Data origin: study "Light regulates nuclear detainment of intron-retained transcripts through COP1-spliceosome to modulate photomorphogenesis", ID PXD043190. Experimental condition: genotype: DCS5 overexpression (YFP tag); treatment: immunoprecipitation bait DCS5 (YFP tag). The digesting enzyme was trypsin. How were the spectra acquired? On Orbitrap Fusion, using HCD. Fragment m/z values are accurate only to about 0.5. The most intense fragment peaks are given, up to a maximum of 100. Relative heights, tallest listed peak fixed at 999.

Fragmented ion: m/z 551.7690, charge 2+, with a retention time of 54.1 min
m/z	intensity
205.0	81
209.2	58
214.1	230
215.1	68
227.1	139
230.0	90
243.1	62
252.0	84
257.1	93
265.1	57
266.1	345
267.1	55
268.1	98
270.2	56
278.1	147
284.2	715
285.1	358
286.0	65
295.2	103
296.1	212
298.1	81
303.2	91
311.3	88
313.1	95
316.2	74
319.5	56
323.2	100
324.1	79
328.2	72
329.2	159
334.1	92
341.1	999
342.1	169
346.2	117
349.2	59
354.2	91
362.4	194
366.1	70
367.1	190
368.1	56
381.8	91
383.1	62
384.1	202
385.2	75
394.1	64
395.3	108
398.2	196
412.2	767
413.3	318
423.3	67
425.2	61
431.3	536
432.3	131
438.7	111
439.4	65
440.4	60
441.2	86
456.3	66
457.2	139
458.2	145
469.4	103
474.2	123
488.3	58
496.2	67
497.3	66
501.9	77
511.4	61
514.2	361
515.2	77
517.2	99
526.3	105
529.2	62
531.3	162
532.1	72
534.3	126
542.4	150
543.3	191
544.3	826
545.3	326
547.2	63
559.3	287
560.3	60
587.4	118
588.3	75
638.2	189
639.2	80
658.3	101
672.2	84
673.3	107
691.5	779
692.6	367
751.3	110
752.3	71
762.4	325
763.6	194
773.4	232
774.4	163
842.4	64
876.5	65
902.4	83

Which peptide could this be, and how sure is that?
GGPEAM(ox)LQQR (prob. 0.99)

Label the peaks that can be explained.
{"y2": 303.2, "y3": 431.3, "y4": 544.3, "y5": 691.5, "y5 2+": 346.2, "y6": 762.4, "y6 2+": 381.8, "b4": 341.1, "b5": 412.2, "b6": 559.3, "b7": 672.2, "y4-H2O": 526.3, "b4-H2O": 323.2, "b5-H2O": 394.1, "a4": 313.1, "y3 iso1": 432.3, "y4 iso1": 545.3, "b6 iso1": 560.3, "y5 iso1": 692.6, "y6 iso1": 763.6}

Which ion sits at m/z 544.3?
What appears at m/z 544.3 is y4, namely the last 4 residues (LQQR), charge 1+.

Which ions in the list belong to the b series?
b4, b5, b6 and b7.